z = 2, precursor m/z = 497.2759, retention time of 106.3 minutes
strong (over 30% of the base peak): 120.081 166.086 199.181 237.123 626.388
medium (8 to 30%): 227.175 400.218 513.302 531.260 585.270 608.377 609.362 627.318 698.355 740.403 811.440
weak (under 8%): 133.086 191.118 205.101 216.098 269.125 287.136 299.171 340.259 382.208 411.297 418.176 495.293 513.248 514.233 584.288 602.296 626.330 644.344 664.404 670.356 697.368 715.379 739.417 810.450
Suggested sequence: LIIANTMAF
Match probability: 99%
Could also be: none in contention
Error: +0.8 ppm
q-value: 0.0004
Protein: Stearoyl-CoA desaturase (SCD, O00767)
Measured neutral mass: 992.537 Da
Labelled peaks: y1 = 166.086; y2 = 237.123; b2 = 227.175; b3 = 340.259; b4 = 411.297; b6 = 626.388; b6-H2O = 608.377; b6-NH3 = 609.362; b7-H2O = 739.417; b7-NH3 = 740.403; b8-H2O = 810.450; b8-NH3 = 811.440; a2 = 199.181; int(NT) = 216.098; int(ANT-H2O) = 269.125; int(ANT) = 287.136; int(IAN) = 299.171; int(IANT) = 400.218; int(ANTM) = 418.176; imm(F) = 120.081

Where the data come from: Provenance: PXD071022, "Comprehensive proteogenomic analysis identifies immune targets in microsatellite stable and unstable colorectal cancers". The biological material was derived from Homo sapiens. Recorded for this sample: material: primary tumor tissue (colon); clinical group: colorectal adenocarcinoma; extract: HLA class I peptides (W6/32 immunoprecipitation). Prep note: protease digestion skipped. The mass spectrometer used for acquisition was Orbitrap Ascend.